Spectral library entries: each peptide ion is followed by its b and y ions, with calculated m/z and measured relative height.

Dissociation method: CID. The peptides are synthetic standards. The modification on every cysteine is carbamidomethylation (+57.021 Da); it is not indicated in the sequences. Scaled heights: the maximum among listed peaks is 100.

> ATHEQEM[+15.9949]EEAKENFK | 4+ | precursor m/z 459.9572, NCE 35
147.113;2.5% = y1+
155.579;1.5% = b3++
173.092;4.4% = b2+
220.100;2.4% = b4++
222.459;1.3% = y5+++
246.138;0.1% = y6+++
269.137;0.5% = y4++
284.130;10.9% = b5++
289.152;0.4% = y7+++
294.181;2.8% = y2+
310.151;6.2% = b3+
332.166;2.9% = y8+++
333.184;5.6% = y5++
348.651;17.3% = b6++
408.224;7.7% = y3+
422.169;28.8% = b7++
433.224;43.3% = y7++
466.878;3.7% = y11+++
477.202;4.7% = b12+++
486.690;5.3% = b8++
497.746;67.5% = y8++
509.893;8.8% = y12+++
515.216;1.9% = b13+++
537.267;20.4% = y4+
551.211;35.9% = b9++
564.239;5.6% = b14+++
567.252;23.2% = b5+
571.263;100.0% = y9++
586.730;38.5% = b10++
635.785;67.4% = y10++
650.777;2.3% = b11++
665.362;3.6% = y5+
696.295;12.2% = b6+
699.814;5.6% = y11++
715.299;2.0% = b12++
736.399;5.5% = y6+
764.335;15.4% = y12++
772.320;7.9% = b13++
832.865;0.3% = y13++
843.330;3.3% = b7+
845.854;0.1% = b14++
865.441;1.2% = y7+
883.388;0.2% = y14++
972.373;2.0% = b8+
994.484;0.5% = y8+
1101.415;0.3% = b9+
1172.452;0.4% = b10+
1270.562;0.1% = y10+

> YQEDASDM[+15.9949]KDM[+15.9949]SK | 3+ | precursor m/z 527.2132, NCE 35
147.113;0.1% = y1+
234.145;0.2% = y2+
292.129;16.2% = b2+
312.655;0.4% = y5++
381.180;1.9% = y3+
386.172;16.3% = y6++
421.172;3.1% = b3+
443.686;1.2% = y7++
487.202;3.1% = y8++
496.207;1.3% = y4+
522.720;0.9% = y9++
536.199;1.0% = b4+
542.716;0.1% = b9++
580.234;13.5% = y10++
600.230;1.0% = b10++
607.236;0.6% = b5+
624.302;0.4% = y5+
644.755;100.0% = y11++
673.747;0.1% = b11++
694.268;0.3% = b6+
708.784;10.6% = y12++
717.263;0.7% = b12++
771.338;0.9% = y6+
809.295;3.1% = b7+
886.365;0.2% = y7+
956.330;0.1% = b8+
973.396;0.1% = y8+
1044.434;0.1% = y9+
1159.461;0.1% = y10+

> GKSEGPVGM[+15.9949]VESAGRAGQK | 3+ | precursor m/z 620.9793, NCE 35
186.124;3.4% = b2+
202.119;0.1% = y4++
230.114;0.1% = b5++
273.156;0.8% = b3+
275.171;0.3% = y2+
278.640;0.2% = b6++
280.169;0.1% = y5++
308.680;0.6% = y6++
328.174;0.4% = b7++
332.193;0.9% = y3+
344.198;0.4% = y7++
387.714;2.5% = y8++
402.198;4.0% = b4+
403.230;2.5% = y4+
430.203;1.0% = b9++
452.236;2.0% = y9++
459.220;1.8% = b5+
479.737;0.6% = b10++
501.770;1.5% = y10++
544.258;0.7% = b11++
556.273;2.7% = b6+
559.331;5.0% = y5+
603.798;14.3% = y12++
616.353;0.6% = y6+
653.333;1.5% = y13++
655.341;2.1% = b7+
687.390;2.1% = y7+
701.859;18.8% = y14++
712.362;1.3% = b8+
729.854;1.5% = b15++
730.370;39.4% = y15++
765.372;2.1% = b16++
774.422;6.0% = y8+
793.883;1.1% = b17++
794.891;13.5% = y16++
838.407;100.0% = y17++
857.912;6.4% = b18++
859.398;2.5% = b9+
902.455;0.8% = y18++
903.464;2.7% = y9+
958.466;1.1% = b10+
1002.533;0.9% = y10+
1087.509;0.7% = b11+
1149.568;0.1% = y11+
1206.590;0.4% = y12+
1245.578;0.1% = b13+
1302.599;0.1% = b14+
1586.759;0.1% = b17+

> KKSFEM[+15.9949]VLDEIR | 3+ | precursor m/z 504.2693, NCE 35
175.119;3.5% = y1+
209.126;0.2% = y3++
246.152;0.7% = b4++
257.197;1.8% = b2+
266.640;1.1% = y4++
288.203;40.0% = y2+
310.674;0.4% = b5++
323.182;9.7% = y5++
372.716;2.7% = y6++
384.191;6.9% = b6++
417.246;19.3% = y3+
433.726;26.2% = b7++
446.234;9.3% = y7++
490.268;38.3% = b8++
491.298;5.3% = b4+
510.755;0.6% = y8++
532.273;100.0% = y4+
547.781;8.8% = b9++
584.289;1.1% = y9++
612.302;29.8% = b10++
620.340;7.1% = b5+
627.805;2.6% = y10++
645.357;84.6% = y5+
668.844;2.6% = b11++
691.853;18.4% = y11++
744.425;25.3% = y6+
767.376;5.3% = b6+
866.444;4.4% = b7+
891.460;1.2% = y7+
979.528;0.5% = b8+
1020.503;0.3% = y8+
1094.555;0.2% = b9+
1167.571;0.1% = y9+
1223.598;0.1% = b10+

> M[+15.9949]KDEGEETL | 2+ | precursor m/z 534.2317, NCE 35
233.150;18.8% = y2+
276.138;4.0% = b2+
289.118;0.1% = b5++
353.639;2.5% = b6++
362.192;6.1% = y3+
391.165;2.9% = b3+
418.161;9.7% = b7++
460.714;9.7% = y8++
468.684;100.0% = b8++
491.235;0.8% = y4+
520.207;7.6% = b4+
548.256;2.5% = y5+
577.229;2.4% = b5+
677.299;1.4% = y6+
706.271;21.7% = b6+
792.326;4.4% = y7+
835.314;38.1% = b7+
920.421;1.2% = y8+
936.362;15.8% = b8+

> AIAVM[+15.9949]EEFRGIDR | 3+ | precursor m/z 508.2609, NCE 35
175.119;0.5% = y1+
185.128;5.4% = b2+
202.119;0.1% = y3++
256.166;2.2% = b3+
290.146;0.2% = y2+
308.680;0.4% = y5++
355.234;1.0% = b4+
382.214;1.7% = y6++
403.230;0.2% = y3+
446.735;0.6% = y7++
460.251;0.8% = y4+
502.269;0.7% = b5+
532.266;0.7% = b9++
584.774;6.7% = y9++
616.353;0.1% = y5+
617.318;0.2% = b11++
631.312;0.4% = b6+
634.309;13.0% = y10++
669.827;100.0% = y11++
674.832;0.3% = b12++
726.369;0.2% = y12++
760.355;0.4% = b7+
763.421;0.1% = y6+
892.464;0.1% = y7+
907.423;0.1% = b8+
1120.546;0.1% = b10+

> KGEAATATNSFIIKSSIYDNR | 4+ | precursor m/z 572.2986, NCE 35
158.087;0.1% = b3++
175.119;9.3% = y1+
186.124;1.0% = b2+
229.124;3.7% = b5++
279.648;3.8% = b6++
284.130;22.3% = y4++
289.162;63.9% = y2+
315.166;4.8% = b3+
328.170;3.2% = y8+++
340.672;7.8% = y5++
365.690;11.6% = b8++
365.865;11.6% = y9+++
384.188;3.6% = y6++
386.203;6.2% = b4+
403.559;11.7% = y10+++
404.189;27.3% = y3+
422.712;16.1% = b9++
427.704;10.2% = y7++
452.582;20.2% = y11+++
457.241;42.1% = b5+
466.228;50.2% = b10++
478.265;19.0% = b14+++
481.593;16.6% = y12+++
491.751;22.7% = y8++
507.275;12.5% = b15+++
519.607;9.9% = y13+++
536.286;29.9% = b16+++
539.762;55.4% = b11++
548.293;68.6% = y9++
553.290;78.4% = y14+++
558.288;29.4% = b6+
567.252;9.9% = y4+
573.981;0.8% = b17+++
596.304;27.5% = b12++
604.835;100.0% = y10++
628.335;23.7% = b18+++
629.325;32.5% = b7+
634.330;42.8% = y17+++
652.846;18.3% = b13++
658.009;18.2% = y18+++
666.677;8.3% = b19+++
678.370;93.6% = y11++
680.336;25.4% = y5+
704.692;14.7% = b20+++
716.893;13.1% = b14++
721.886;31.0% = y12++
730.373;19.3% = b8+
760.409;12.7% = b15++
767.368;7.6% = y6+
778.907;19.3% = y13++
803.925;40.2% = b16++
829.431;21.1% = y14++
844.416;13.2% = b9+
854.400;6.1% = y7+
860.467;44.6% = b17++
864.949;9.2% = y15++
915.473;4.2% = y16++
931.448;8.5% = b10+
982.495;0.6% = y8+
986.510;2.6% = y18++
999.513;1.3% = b19++
1051.032;0.2% = y19++
1056.534;1.2% = b20++
1078.516;2.7% = b11+
1079.542;1.9% = y20++
1095.579;0.4% = y9+
1191.600;0.6% = b12+
1208.663;0.1% = y10+
1304.684;0.4% = b13+

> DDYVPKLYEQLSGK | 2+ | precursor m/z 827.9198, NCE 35
231.061;0.1% = b2+
291.166;3.1% = y3+
394.124;17.4% = b3+
404.250;1.7% = y4+
412.711;0.1% = y7++
469.253;0.1% = y8++
493.193;3.7% = b4+
532.309;4.1% = y5+
533.301;2.6% = y9++
562.269;0.4% = b9++
581.827;46.4% = y10++
590.246;0.3% = b5+
626.298;0.3% = b10++
631.361;10.7% = y11++
661.352;3.8% = y6+
682.840;0.2% = b11++
712.893;32.6% = y12++
718.341;0.1% = b6+
726.356;0.3% = b12++
754.867;0.2% = b13++
770.406;15.8% = y13++
831.425;0.1% = b7+
937.499;15.7% = y8+
994.488;1.1% = b8+
1065.594;4.2% = y9+
1123.531;2.2% = b9+
1162.647;100.0% = y10+
1251.589;0.8% = b10+
1261.715;2.8% = y11+
1364.673;1.3% = b11+
1424.778;0.3% = y12+
1451.705;1.1% = b12+
1508.727;0.6% = b13+

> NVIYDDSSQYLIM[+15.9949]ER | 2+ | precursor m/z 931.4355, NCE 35
304.162;7.0% = y2+
327.203;21.4% = b3+
451.197;43.9% = y3+
490.266;7.4% = b4+
528.263;7.6% = y8++
564.281;53.9% = y4+
605.293;10.6% = b5+
629.293;2.7% = y10++
677.365;40.8% = y5+
686.806;7.0% = y11++
720.320;14.2% = b6+
768.338;44.2% = y12++
807.352;29.1% = b7+
824.880;100.0% = y13++
840.428;54.8% = y6+
874.414;7.4% = y14++
894.384;10.3% = b8+
968.487;23.7% = y7+
1022.443;21.8% = b9+
1055.519;32.6% = y8+
1142.551;21.8% = y9+
1185.506;18.9% = b10+
1257.578;29.5% = y10+
1298.590;31.7% = b11+
1372.605;50.0% = y11+
1411.674;52.1% = b12+
1535.668;61.7% = y12+
1558.709;6.4% = b13+
1648.752;9.9% = y13+
1687.752;5.0% = b14+

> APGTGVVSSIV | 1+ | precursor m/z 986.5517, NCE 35
318.202;0.1% = y3+
327.166;2.0% = b4+
384.188;10.5% = b5+
405.234;0.5% = y4+
483.256;22.9% = b6+
504.303;1.8% = y5+
582.325;33.1% = b7+
603.371;1.2% = y6+
660.393;0.7% = y7+
669.357;11.9% = b8+
756.389;16.3% = b9+
761.440;1.0% = y8+
818.462;8.4% = y9+
869.473;100.0% = b10+
915.515;13.3% = y10+

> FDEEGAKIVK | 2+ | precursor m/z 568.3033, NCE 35
246.181;13.8% = y2+
263.103;42.3% = b2+
308.213;2.6% = y6++
359.265;15.1% = y3+
372.734;4.5% = y7++
389.174;0.6% = b7++
392.145;17.6% = b3+
437.256;100.0% = y8++
445.716;1.0% = b8++
487.360;17.6% = y4+
494.769;65.6% = y9++
495.251;65.6% = b9++
521.188;15.1% = b4+
558.397;9.1% = y5+
578.209;1.8% = b5+
615.419;94.2% = y6+
649.246;9.5% = b6+
744.461;62.9% = y7+
777.341;8.4% = b7+
873.504;65.7% = y8+
890.425;30.6% = b8+
988.531;18.0% = y9+
989.494;64.7% = b9+

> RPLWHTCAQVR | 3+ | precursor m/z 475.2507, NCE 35
137.597;0.1% = y2++
175.119;19.7% = y1+
184.126;0.7% = b3++
237.145;1.0% = y4++
254.161;6.5% = b2+
274.187;9.8% = y2+
277.166;2.1% = b4++
317.160;8.0% = y5++
345.695;67.3% = b5++
367.684;58.3% = y6++
396.219;77.3% = b6++
402.246;19.8% = y3+
436.214;24.9% = y7++
473.283;1.4% = y4+
511.753;11.7% = b8++
529.253;13.9% = y8++
553.325;34.8% = b4+
575.782;37.3% = b9++
585.795;8.1% = y9++
625.317;51.6% = b10++
633.314;98.4% = y5+
634.322;74.3% = y10++
690.383;68.7% = b5+
734.361;100.0% = y6+
791.431;3.6% = b6+
871.420;6.0% = y7+
951.462;0.3% = b7+
1022.499;0.4% = b8+
1150.557;0.7% = b9+
1170.584;0.2% = y9+
1249.626;0.2% = b10+

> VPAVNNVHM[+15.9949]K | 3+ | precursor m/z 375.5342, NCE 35
147.113;0.4% = y1+
197.128;3.7% = b2+
216.107;0.2% = y3++
265.641;0.6% = y4++
268.166;0.7% = b3+
294.148;1.6% = y2+
322.663;0.5% = y5++
367.234;3.4% = b4+
379.684;0.4% = y6++
416.227;1.5% = b8++
429.219;2.9% = y7++
431.207;7.4% = y3+
464.737;25.6% = y8++
481.277;3.3% = b5+
489.745;1.3% = b9++
513.263;100.0% = y9++
530.276;0.3% = y4+
595.320;4.2% = b6+
644.318;0.3% = y5+
694.388;0.2% = b7+
758.361;0.5% = y6+
831.447;0.1% = b8+
857.430;0.2% = y7+

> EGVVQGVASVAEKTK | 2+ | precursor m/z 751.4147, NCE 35
248.160;4.1% = y2+
286.140;10.9% = b3+
376.255;9.1% = y3+
381.721;0.4% = y7++
385.208;5.4% = b4+
417.240;0.3% = y8++
466.774;0.9% = y9++
495.285;9.4% = y10++
505.298;7.4% = y4+
513.267;6.1% = b5+
559.314;7.6% = y11++
570.288;3.0% = b6+
576.335;20.0% = y5+
608.848;43.6% = y12++
627.838;0.4% = b13++
658.383;7.3% = y13++
669.357;8.1% = b7+
675.404;9.9% = y6+
678.362;2.2% = b14++
686.893;9.2% = y14++
740.394;3.0% = b8+
762.436;25.1% = y7+
827.426;1.9% = b9+
833.473;74.6% = y8+
926.494;1.9% = b10+
932.541;16.6% = y9+
989.563;100.0% = y10+
997.531;2.6% = b11+
1117.621;40.1% = y11+
1126.574;4.6% = b12+
1216.690;9.9% = y12+
1254.669;2.5% = b13+
1315.758;0.2% = y13+
1355.717;4.2% = b14+
1372.779;0.2% = y14+